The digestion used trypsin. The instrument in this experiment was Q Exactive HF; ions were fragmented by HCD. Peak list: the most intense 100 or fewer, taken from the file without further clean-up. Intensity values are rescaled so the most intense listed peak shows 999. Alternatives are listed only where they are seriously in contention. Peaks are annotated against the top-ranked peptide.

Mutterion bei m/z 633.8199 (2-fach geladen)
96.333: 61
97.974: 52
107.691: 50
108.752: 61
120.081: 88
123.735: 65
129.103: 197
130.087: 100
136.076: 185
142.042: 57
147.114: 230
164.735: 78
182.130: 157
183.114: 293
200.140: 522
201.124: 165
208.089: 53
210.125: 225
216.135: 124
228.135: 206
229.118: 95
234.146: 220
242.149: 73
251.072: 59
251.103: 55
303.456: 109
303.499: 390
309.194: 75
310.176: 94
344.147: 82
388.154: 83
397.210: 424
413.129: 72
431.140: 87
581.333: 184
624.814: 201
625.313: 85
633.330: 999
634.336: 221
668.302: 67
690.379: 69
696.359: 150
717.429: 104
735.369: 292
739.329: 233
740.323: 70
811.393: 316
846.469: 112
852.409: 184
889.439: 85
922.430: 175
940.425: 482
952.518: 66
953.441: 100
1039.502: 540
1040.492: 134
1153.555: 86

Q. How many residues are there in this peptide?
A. 11 amino acid residues.

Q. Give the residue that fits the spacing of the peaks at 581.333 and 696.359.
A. The spacing comes out at 115.026. That corresponds to aspartate (D), residue mass 115.027.

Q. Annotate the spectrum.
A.
147.114	y1
234.146	y2
397.210	y3
581.333	y5
696.359	y6
811.393	y7
940.425	y8
1039.502	y9
228.135	b2
129.103	y1-18
130.087	y1-17
216.135	y2-18
210.125	b2-18
309.194	b3-18
310.176	b3-17
739.329	b7-18
852.409	b8-18
200.140	a2
624.814	p-18^2
201.124	VE-28 internal
229.118	VE internal
251.103	YS internal
344.147	VED internal
431.140	EDDA internal
136.076	immonium Y
625.313	p-18^2 M+1

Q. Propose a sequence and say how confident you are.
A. {"QVVEDDAIYSK": 0.90}

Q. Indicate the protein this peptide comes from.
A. Nuclear pore complex protein Nup50 (Nup50, Q7K0D8), residues 452 to 462.

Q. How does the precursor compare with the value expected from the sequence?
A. Theory gives m/z 633.8142; the error is then +8.9 ppm.

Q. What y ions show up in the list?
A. y1, y2, y3, y5, y6, y7, y8 and y9.